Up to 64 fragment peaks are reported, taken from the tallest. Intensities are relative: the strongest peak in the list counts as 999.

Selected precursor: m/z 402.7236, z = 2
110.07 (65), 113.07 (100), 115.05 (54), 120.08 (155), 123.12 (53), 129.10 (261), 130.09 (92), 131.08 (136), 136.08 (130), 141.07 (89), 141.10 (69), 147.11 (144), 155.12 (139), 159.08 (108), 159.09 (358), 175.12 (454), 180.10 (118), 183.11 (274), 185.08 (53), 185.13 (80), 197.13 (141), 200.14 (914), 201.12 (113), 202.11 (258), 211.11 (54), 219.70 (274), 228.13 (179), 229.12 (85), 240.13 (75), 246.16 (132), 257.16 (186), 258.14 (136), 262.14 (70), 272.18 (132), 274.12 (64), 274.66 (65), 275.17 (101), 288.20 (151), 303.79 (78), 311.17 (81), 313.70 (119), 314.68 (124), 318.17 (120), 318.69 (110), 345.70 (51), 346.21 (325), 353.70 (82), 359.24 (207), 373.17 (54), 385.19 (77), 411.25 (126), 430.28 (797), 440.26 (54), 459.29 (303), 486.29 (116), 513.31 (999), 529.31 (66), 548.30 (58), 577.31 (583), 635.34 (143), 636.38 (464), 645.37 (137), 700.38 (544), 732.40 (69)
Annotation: y1 +R (175.12), y2 +A (246.16), y3 +L (359.24), y4 +A (430.28), y5 +M[Oxidation] (577.31), y6²⁺ +L (345.70), b2 +NL (228.13), y5-CH4SO (513.31), y6-CH4SO²⁺ (313.70), b2-NH3 (211.11), b3-CH4SO (311.17), a2 (200.14)
Possible peptides:
1. NLM[Oxidation]ALAR: 99%
Modified residues: oxidation on M3
Molecular formula: C33H61N11O10S
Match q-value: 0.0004
Source protein: Synaptic vesicle membrane protein VAT-1 homolog (VAT1, Q99536)
Residues: 297-303
Precursor neutral mass: 803.433 Da
Stretches of unproven order: none

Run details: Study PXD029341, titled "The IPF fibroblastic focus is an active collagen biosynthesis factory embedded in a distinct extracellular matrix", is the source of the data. The sample was taken from Homo sapiens. Experimental condition: material: lung tissue, laser capture microdissected; clinical group: idiopathic pulmonary fibrosis. Digestion was done with trypsin. The fragmentation method was HCD, and the measurements were made on Q Exactive HF.